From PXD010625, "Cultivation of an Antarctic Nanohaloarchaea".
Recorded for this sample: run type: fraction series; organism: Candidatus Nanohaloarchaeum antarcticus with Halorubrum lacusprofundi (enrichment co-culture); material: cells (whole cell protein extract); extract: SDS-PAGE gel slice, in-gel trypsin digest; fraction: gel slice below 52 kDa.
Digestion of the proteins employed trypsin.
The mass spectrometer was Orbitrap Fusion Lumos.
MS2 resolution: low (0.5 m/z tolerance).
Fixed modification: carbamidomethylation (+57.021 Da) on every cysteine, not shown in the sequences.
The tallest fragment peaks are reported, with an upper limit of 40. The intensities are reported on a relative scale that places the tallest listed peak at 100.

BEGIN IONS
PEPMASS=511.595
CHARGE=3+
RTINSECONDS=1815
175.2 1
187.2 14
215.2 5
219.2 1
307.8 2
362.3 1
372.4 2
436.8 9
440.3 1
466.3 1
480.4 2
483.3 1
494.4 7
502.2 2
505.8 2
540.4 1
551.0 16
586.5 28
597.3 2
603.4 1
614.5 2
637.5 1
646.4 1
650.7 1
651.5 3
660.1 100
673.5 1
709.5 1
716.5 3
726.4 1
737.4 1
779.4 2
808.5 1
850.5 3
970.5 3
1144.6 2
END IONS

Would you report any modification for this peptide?
None to report.

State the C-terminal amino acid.
The residue is arginine (R).

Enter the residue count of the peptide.
It contains 13 residues.

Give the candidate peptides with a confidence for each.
{"TLFAIDEEGPRER": "near certain"}

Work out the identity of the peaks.
a2 (187.2); b2 (215.2); y7^2+ (436.8); y8^2+ (494.4); y9^2+ (551.0); y10^2+ (586.5); y5 (614.5); y11^2+ (660.1); y12^2+ (716.5); y8-NH3 (970.5)